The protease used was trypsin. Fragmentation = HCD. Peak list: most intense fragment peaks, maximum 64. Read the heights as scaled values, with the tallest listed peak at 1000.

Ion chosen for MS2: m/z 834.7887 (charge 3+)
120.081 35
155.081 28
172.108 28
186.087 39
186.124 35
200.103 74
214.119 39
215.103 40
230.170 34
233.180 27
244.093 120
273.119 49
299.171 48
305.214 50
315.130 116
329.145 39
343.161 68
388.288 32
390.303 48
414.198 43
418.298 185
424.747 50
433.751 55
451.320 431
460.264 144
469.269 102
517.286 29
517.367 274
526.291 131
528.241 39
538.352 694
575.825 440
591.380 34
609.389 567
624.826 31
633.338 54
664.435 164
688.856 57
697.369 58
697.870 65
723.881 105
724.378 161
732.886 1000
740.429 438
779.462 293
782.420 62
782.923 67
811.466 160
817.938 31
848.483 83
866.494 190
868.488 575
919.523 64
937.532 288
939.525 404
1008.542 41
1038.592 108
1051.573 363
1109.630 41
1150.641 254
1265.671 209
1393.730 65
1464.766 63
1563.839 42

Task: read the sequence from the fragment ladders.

The precursor sits at m/z 834.7887 with charge 3+, so the neutral mass is 2501.344 Da.

Reading the y ions from the C-terminus, with water plus a proton (19.018) as the start:
y1 451.320: +432.302 = K(+304.21)
y2 538.352: +87.032 = S
y3 609.389: +71.037 = A
y4 740.429: +131.040 = M
y5 811.466: +71.037 = A
y6 868.488: +57.022 = G
y7 939.525: +71.037 = A
y8 1038.592: +99.067 = V
y9 1109.630: +71.038 = A
Subtracting the last y ion from MH+: 1392.72 = a gap, not read here

b series read N-terminus first; origin at a proton (1.007):
b1 418.298: +417.291 = L/I with the terminal +304.21
b2 517.367: +99.069 = V
b3 664.435: +147.068 = F
b4 779.462: +115.027 = D
b5 866.494: +87.032 = S
b6 937.532: +71.038 = A
b7 1051.573: +114.041 = N
b8 1150.641: +99.068 = V
b9 1265.671: +115.030 = D
b10 1393.730: +128.059 = Q
b11 1464.766: +71.036 = A
b12 1563.839: +99.073 = V

matched_peptide = [+304.2071]-IVFDSANVDQAVAGAMASK[+304.2071]; calculated_mass = 2501.345 Da. Caveat: nothing in these steps tells L from I.

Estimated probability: 99%
Assignments: 120.081 = imm F; 172.108 = int QA-CO; 186.087 = int AN; 186.124 = int NV-CO; 200.103 = int QA; 214.119 = int NV; 215.103 = int VD; 244.093 = int DQ; 273.119 = int SAN; 299.171 = int QAV; 305.214 = whole tag; 315.130 = int DQA; 329.145 = int NVD; 343.161 = int VDQ; 390.303 = a1+; 414.198 = int VDQA; 418.298 = b1+; 451.320 = y1+; 517.367 = b2+; 538.352 = y2+; 591.380 = y3-H2O+; 609.389 = y3+; 664.435 = b3+; 740.429 = y4+; 779.462 = b4+; 811.466 = y5+; 848.483 = b5-H2O+; 866.494 = b5+; 868.488 = y6+; 919.523 = b6-H2O+; 937.532 = b6+; 939.525 = y7+; 1038.592 = y8+; 1051.573 = b7+; 1109.630 = y9+; 1150.641 = b8+; 1265.671 = b9+; 1393.730 = b10+; 1464.766 = b11+; 1563.839 = b12+